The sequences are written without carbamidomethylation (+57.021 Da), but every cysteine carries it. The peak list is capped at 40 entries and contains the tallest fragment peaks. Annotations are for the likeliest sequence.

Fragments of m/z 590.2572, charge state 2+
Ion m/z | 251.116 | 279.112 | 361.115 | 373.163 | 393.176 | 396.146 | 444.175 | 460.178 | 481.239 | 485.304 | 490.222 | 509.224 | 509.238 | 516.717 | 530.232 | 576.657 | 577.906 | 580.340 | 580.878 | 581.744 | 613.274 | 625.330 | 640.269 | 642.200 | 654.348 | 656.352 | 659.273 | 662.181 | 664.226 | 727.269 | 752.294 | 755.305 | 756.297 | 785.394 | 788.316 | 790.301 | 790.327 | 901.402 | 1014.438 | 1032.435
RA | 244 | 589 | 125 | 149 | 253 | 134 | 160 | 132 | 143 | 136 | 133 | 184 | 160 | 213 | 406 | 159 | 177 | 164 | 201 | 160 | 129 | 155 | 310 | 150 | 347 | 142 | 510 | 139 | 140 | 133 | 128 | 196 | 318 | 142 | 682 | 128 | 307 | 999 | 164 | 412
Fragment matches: 393.176 = y3 +MDK, 530.232 = y4 +H, 659.273 = y5 +E, 788.316 = y6 +E, 901.402 = y7 +L, 1032.435 = y8 +M, 516.717 = y8 2+, 279.112 = b2 +FM, 251.116 = a2, 581.744 = precursor-NH3 2+, 396.146 = internal-EEH
Suggested sequence: FMLEEHMDK [0.99]
Modified residues: none
Elemental formula: C51H78N12O16S2
Calculated monoisotopic mass: 1178.5100 Da
Precursor error: -8.6 ppm
Share of listed intensity explained: 48%
Backbone bonds with an ion: 6 of 8
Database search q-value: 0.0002
Termini: one end was not made by the enzyme
Residues whose order the peaks leave open: M7-K9

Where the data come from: Sample conditions: organism: Macaca fascicularis; material: sperm. Cleavage enzyme: trypsin. The measurements were made on timsTOF Pro.